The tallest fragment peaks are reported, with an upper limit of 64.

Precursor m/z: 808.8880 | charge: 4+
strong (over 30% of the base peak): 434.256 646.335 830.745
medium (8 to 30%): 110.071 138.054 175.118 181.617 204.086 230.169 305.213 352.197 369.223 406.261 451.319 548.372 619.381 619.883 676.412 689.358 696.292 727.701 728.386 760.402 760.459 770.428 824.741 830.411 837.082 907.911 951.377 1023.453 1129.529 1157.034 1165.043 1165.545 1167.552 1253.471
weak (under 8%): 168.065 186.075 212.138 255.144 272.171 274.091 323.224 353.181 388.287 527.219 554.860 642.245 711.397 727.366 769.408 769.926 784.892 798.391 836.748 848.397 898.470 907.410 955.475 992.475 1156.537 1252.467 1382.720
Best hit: (+304.21)-EPDPPDDRDAS(+79.97)DGEDEK(+304.21)PPLPPR
ID confidence: 0.90
Elemental formula: C122[13C]14H213N32[15N]4O52P
Monoisotopic mass: 3231.5218 Da
Precursor error: +0.3 ppm
Share of listed intensity explained: 36%
Cleavages seen: 10 of 22
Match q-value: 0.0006
Source protein: Phosphatidylinositol 3,4,5-trisphosphate 5-phosphatase 2 (INPPL1, O15357)
Protein positions: 122-144
Species: Homo sapiens
Assigned peaks:
mz,ion
175.118,y_1
255.144,y_2-NH3
272.171,y_2
305.213,cleaved tag
352.197,y_3-NH3
369.223,y_3
406.261,a_1
434.256,b_1
554.860,y_7++
619.381,y_8++
619.883,y_8++ 13C
646.335,b_3
676.412,y_6
696.292,internal PPDDRD
769.926,y_11++
955.475,b_6

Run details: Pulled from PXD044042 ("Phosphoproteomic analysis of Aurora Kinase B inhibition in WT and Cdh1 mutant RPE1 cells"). Taxon: Homo sapiens. Urea lysis, reduction/alkylation, LysC/trypsin digestion, TMT16 labelling, pooling, Fe-NTA phosphopeptide enrichment, StageTip desalting; hrMS2 on Orbitrap Eclipse (flow-through fractionated by basic reverse phase for RTS-SPS-MS3). The sample: strain: RPE1; material: cells; tmt mix: wild type and Cdh1 mutant, barasertib and untreated. Proteins were proteolysed with trypsin. Spectra from Orbitrap Eclipse, fragmentation method HCD.